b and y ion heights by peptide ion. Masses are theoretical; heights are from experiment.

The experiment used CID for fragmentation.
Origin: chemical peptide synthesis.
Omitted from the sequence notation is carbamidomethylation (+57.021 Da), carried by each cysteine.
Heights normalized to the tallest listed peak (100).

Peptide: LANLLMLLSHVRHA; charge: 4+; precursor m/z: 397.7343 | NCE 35
> 128.4099 1 [y3^3];
> 185.1284 1 [b2];
> 192.1111 1 [y3^2];
> 207.1190 1 [y5^3];
> 227.1139 1 [y2];
> 236.1296 1 [y6^3];
> 273.8243 1 [y7^3];
> 299.1714 7 [b3];
> 310.1748 2 [y5^2];
> 311.5190 6 [y8^3];
> 353.6908 6 [y6^2];
> 355.1992 20 [y9^3];
> 383.2150 6 [y3];
> 392.8939 1 [y10^3];
> 410.2328 12 [y7^2];
> 412.2554 21 [b4];
> 430.5885 1 [y11^3];
> 454.6077 1 [b12^3];
> 466.7749 45 [y8^2];
> 468.6028 4 [y12^3];
> 482.2834 1 [y4];
> 492.2819 3 [y13^3];
> 500.2940 1 [b13^3];
> 525.3395 13 [b5];
> 532.2951 100 [y9^2];
> 588.8372 2 [y10^2];
> 603.3574 1 [b11^2];
> 619.3423 1 [y5];
> 645.3792 1 [y11^2];
> 656.3800 4 [b6];
> 681.4080 1 [b12^2];
> 706.3743 1 [y6];
> 769.4641 1 [b7];
> 819.4584 1 [y7]

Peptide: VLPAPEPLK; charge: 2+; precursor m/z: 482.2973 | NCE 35
> 147.1128 1 [y1];
> 213.1598 7 [b2];
> 260.1969 1 [y2];
> 292.1761 1 [y5^2];
> 310.2125 1 [b3];
> 357.2496 1 [y3];
> 376.2211 100 [y7^2];
> 381.2496 1 [b4];
> 432.7631 1 [y8^2];
> 583.3450 1 [y5];
> 607.3450 1 [b6];
> 654.3821 1 [y6];
> 704.3978 1 [b7];
> 751.4349 25 [y7];
> 817.4818 1 [b8];
> 864.5189 1 [y8]

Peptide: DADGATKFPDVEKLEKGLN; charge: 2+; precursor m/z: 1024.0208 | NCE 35
> 302.0983 1 [b3];
> 303.1663 1 [y3];
> 359.1198 2 [b4];
> 430.1569 4 [b5];
> 431.2613 7 [y4];
> 452.2140 1 [b9^2];
> 515.3006 1 [y9^2];
> 531.2045 7 [b6];
> 559.2617 1 [b11^2];
> 560.3038 4 [y5];
> 621.3405 1 [y11^2];
> 659.2995 6 [b7];
> 673.3879 5 [y6];
> 694.8746 2 [y12^2];
> 744.3724 4 [b14^2];
> 758.9221 3 [y13^2];
> 801.4828 11 [y7];
> 806.3679 35 [b8];
> 808.8937 9 [b15^2];
> 809.4460 13 [y14^2];
> 844.9645 2 [y15^2];
> 873.4753 53 [y16^2];
> 901.4520 12 [b17^2];
> 903.4207 3 [b9];
> 930.5255 9 [y8];
> 930.9887 9 [y17^2];
> 957.9940 100 [b18^2];
> 966.5073 36 [y18^2];
> 1018.4476 1 [b10];
> 1029.5939 5 [y9];
> 1117.5160 5 [b11];
> 1144.6208 3 [y10];
> 1241.6736 36 [y11];
> 1246.5586 7 [b12];
> 1374.6536 5 [b13];
> 1388.7421 16 [y12];
> 1487.7377 4 [b14];
> 1516.8369 3 [y13];
> 1616.7803 6 [b15];
> 1617.8846 8 [y14];
> 1688.9218 1 [y15];
> 1744.8752 1 [b16];
> 1745.9432 1 [y16];
> 1801.8967 1 [b17]

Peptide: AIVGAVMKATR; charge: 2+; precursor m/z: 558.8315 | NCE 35
> 175.1190 7 [y1];
> 185.1284 5 [b2];
> 276.1666 3 [y2];
> 284.1969 2 [b3];
> 303.6732 1 [y5^2];
> 341.2183 2 [b4];
> 347.2037 9 [y3];
> 353.2074 3 [y6^2];
> 388.7260 5 [y7^2];
> 412.2554 8 [b5];
> 417.2367 23 [y8^2];
> 421.2519 1 [b9^2];
> 466.7709 100 [y9^2];
> 475.2987 12 [y4];
> 511.3239 5 [b6];
> 523.3130 8 [y10^2];
> 606.3392 28 [y5];
> 642.3643 3 [b7];
> 705.4076 20 [y6];
> 770.4593 2 [b8];
> 776.4447 9 [y7];
> 833.4662 33 [y8];
> 841.4964 2 [b9];
> 932.5346 21 [y9];
> 942.5441 3 [b10];
> 1045.6187 1 [y10]

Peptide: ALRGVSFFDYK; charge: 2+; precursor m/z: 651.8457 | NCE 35
> 249.1634 1 [b5^2];
> 310.1761 38 [y2];
> 341.2296 2 [b3];
> 360.1736 1 [y5^2];
> 366.2136 1 [b7^2];
> 398.2510 1 [b4];
> 425.2031 4 [y3];
> 439.7478 1 [b8^2];
> 453.2238 1 [y7^2];
> 481.7346 1 [y8^2];
> 497.2613 6 [b9^2];
> 497.3195 6 [b5];
> 559.7851 1 [y9^2];
> 572.2715 3 [y4];
> 578.7929 1 [b10^2];
> 584.3515 2 [b6];
> 616.3271 1 [y10^2];
> 719.3399 1 [y5];
> 731.4199 7 [b7];
> 806.3719 3 [y6];
> 878.4883 9 [b8];
> 905.4404 1 [y7];
> 962.4618 4 [y8];
> 993.5153 100 [b9];
> 1118.5629 1 [y9];
> 1156.5786 14 [b10];
> 1231.6470 1 [y10]

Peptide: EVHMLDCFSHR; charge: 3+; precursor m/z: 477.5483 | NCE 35
> 175.1190 12 [y1];
> 200.1086 4 [y3^2];
> 229.1183 5 [b2];
> 249.1125 2 [b4^2];
> 312.1779 14 [y2];
> 353.6581 100 [y5^2];
> 363.1680 9 [b6^2];
> 366.1772 11 [b3];
> 399.2099 53 [y3];
> 411.1716 18 [y6^2];
> 443.1833 7 [b7^2];
> 497.2177 8 [b4];
> 533.2339 46 [y8^2];
> 546.2783 22 [y4];
> 560.2335 8 [b9^2];
> 601.7633 98 [y9^2];
> 610.3018 6 [b5];
> 628.7630 5 [b10^2];
> 651.2975 6 [y10^2];
> 706.3090 5 [y5];
> 725.3287 15 [b6];
> 821.3359 1 [y6];
> 885.3593 3 [b7];
> 934.4200 2 [y7];
> 1032.4277 1 [b8]

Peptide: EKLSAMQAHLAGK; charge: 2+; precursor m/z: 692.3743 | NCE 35
> 204.1343 1 [y2];
> 258.1448 2 [b2];
> 275.1714 3 [y3];
> 371.2289 4 [b3];
> 388.2554 3 [y4];
> 428.2289 1 [y8^2];
> 430.2207 3 [b8^2];
> 458.2609 2 [b4];
> 463.7475 1 [y9^2];
> 507.2635 2 [y10^2];
> 525.3143 6 [y5];
> 529.2980 2 [b5];
> 555.2922 2 [b10^2];
> 596.3515 7 [y6];
> 619.3215 7 [b12^2];
> 627.8530 6 [y12^2];
> 660.3385 100 [b6];
> 724.4100 4 [y7];
> 788.3971 2 [b7];
> 855.4506 7 [y8];
> 859.4342 2 [b8];
> 926.4877 5 [y9];
> 996.4931 3 [b9];
> 1013.5197 12 [y10];
> 1109.5771 2 [b10];
> 1126.6038 7 [y11];
> 1180.6143 2 [b11];
> 1237.6357 1 [b12];
> 1254.6987 1 [y12]

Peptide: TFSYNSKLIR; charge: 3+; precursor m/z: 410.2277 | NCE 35
> 144.6051 1 [y2^2];
> 175.1190 1 [y1];
> 201.1472 1 [y3^2];
> 249.1234 11 [b2];
> 265.1947 1 [y4^2];
> 288.2030 1 [y2];
> 308.7107 1 [y5^2];
> 336.1554 1 [b3];
> 365.7321 1 [y6^2];
> 401.2871 2 [y3];
> 414.6980 1 [b7^2];
> 447.2638 2 [y7^2];
> 490.7798 100 [y8^2];
> 499.2187 1 [b4];
> 527.7820 1 [b9^2];
> 529.3820 1 [y4];
> 564.3140 4 [y9^2];
> 613.2617 1 [b5];
> 616.4141 1 [y5];
> 700.2937 1 [b6];
> 730.4570 1 [y6];
> 828.3887 1 [b7];
> 893.5203 1 [y7]

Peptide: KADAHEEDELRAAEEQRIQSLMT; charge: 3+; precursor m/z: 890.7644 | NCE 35
> 251.1060 1 [y2];
> 262.1348 1 [b5^2];
> 315.1663 4 [b3];
> 386.2034 7 [b4];
> 391.1774 1 [b7^2];
> 451.2221 4 [y4];
> 513.2122 7 [b9^2];
> 523.2623 14 [b5];
> 553.2872 2 [y9^2];
> 569.7542 7 [b10^2];
> 579.2807 2 [y5];
> 652.3049 9 [b6];
> 653.3270 7 [y11^2];
> 683.3233 11 [b12^2];
> 688.8456 10 [y12^2];
> 692.3647 6 [y6];
> 718.8419 8 [b13^2];
> 781.3475 22 [b7];
> 783.3632 19 [b14^2];
> 823.4382 100 [y14^2];
> 848.4658 61 [y7];
> 896.3745 10 [b8];
> 911.9138 6 [b16^2];
> 945.4729 25 [y16^2];
> 976.5244 23 [y8];
> 989.9643 12 [b17^2];
> 1009.9942 23 [y17^2];
> 1025.4170 22 [b9];
> 1046.5063 14 [b18^2];
> 1074.5155 52 [y18^2];
> 1105.5670 21 [y9];
> 1110.5356 11 [b19^2];
> 1138.5011 3 [b10];
> 1143.0449 66 [y19^2];
> 1154.0516 10 [b20^2];
> 1178.5635 63 [y20^2];
> 1210.5936 10 [b21^2];
> 1234.6096 9 [y10];
> 1236.0770 20 [y21^2];
> 1271.5956 27 [y22^2];
> 1276.1139 12 [b22^2];
> 1294.6022 2 [b11];
> 1305.6467 5 [y11];
> 1365.6393 2 [b12];
> 1376.6838 7 [y12];
> 1436.6764 1 [b13];
> 1532.7849 1 [y13];
> 1774.9116 1 [y15]

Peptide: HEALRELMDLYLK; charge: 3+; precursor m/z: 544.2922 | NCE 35
> 169.5766 3 [b3^2];
> 212.1337 2 [y3^2];
> 226.1186 8 [b4^2];
> 260.1969 15 [y2];
> 267.1088 18 [b2];
> 304.1692 6 [b5^2];
> 326.1892 9 [y5^2];
> 338.1459 4 [b3];
> 368.6905 6 [b6^2];
> 423.2602 8 [y3];
> 425.2325 13 [b7^2];
> 448.2515 15 [y7^2];
> 451.2299 6 [b4];
> 490.7527 11 [b8^2];
> 512.7728 33 [y8^2];
> 536.3442 93 [y4];
> 548.2662 15 [b9^2];
> 590.8234 14 [y9^2];
> 604.8082 95 [b10^2];
> 607.3311 4 [b5];
> 647.3654 9 [y10^2];
> 651.3712 6 [y5];
> 682.8840 90 [y11^2];
> 686.3399 99 [b11^2];
> 742.8820 23 [b12^2];
> 747.4053 100 [y12^2];
> 782.4117 6 [y6];
> 849.4577 3 [b7];
> 895.4957 3 [y7];
> 980.4982 1 [b8];
> 1024.5383 1 [y8];
> 1095.5251 2 [b9];
> 1208.6093 5 [b10];
> 1364.7606 1 [y11];
> 1371.6726 2 [b11]